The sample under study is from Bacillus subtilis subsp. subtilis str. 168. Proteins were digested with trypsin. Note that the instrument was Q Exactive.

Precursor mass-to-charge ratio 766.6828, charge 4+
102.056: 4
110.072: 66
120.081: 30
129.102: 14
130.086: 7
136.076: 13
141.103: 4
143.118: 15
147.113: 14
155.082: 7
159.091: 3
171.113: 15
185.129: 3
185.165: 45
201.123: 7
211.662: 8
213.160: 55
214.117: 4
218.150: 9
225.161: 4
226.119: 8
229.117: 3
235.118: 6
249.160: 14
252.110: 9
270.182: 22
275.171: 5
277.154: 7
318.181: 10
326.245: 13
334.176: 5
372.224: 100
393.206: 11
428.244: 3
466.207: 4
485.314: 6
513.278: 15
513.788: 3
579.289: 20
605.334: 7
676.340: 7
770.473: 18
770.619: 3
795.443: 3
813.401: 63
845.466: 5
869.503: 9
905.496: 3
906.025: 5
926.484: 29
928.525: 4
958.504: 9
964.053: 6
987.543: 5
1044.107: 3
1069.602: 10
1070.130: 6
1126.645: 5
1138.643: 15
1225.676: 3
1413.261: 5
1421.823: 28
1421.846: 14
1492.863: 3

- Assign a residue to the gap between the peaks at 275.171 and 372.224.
  Measured gap 97.053 versus residue mass 97.053: a match to proline (P).

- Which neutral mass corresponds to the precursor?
  It comes to 3062.702 Da, via (m/z − 1.00728) × 4.

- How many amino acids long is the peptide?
  Peptide length = 27 residues.

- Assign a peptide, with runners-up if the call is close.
  HNVDIPHIVLAWYLARPEIDILIPGAK
Probability: 0.99

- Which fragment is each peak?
  imm. E 102.06
imm. H 110.07
y1-H2O 129.10
y1-NH3 130.09
imm. Y 136.08
y1 147.11
int. PG 155.08
imm. W 159.09
int. LA 185.13
int. IV-CO 185.17
y2-NH3 201.12
int. IV 213.16
int. NV 214.12
y2 218.15
int. PGA 226.12
int. DI 229.12
int. PH 235.12
int. YL-CO 249.16
b2 252.11
y3 275.17
int. YL 277.15
int. IVL 326.25
y4 372.22
b4 466.21
y5 485.31
b9²⁺ 513.28
b5 579.29
b11²⁺ 605.33
b6 676.34
b7 813.40
b8 926.48
y19²⁺ 1069.60
b10 1138.64

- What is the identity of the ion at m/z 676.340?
  What appears at m/z 676.340 is b6, namely the first 6 residues (HNVDIP), charge 1+.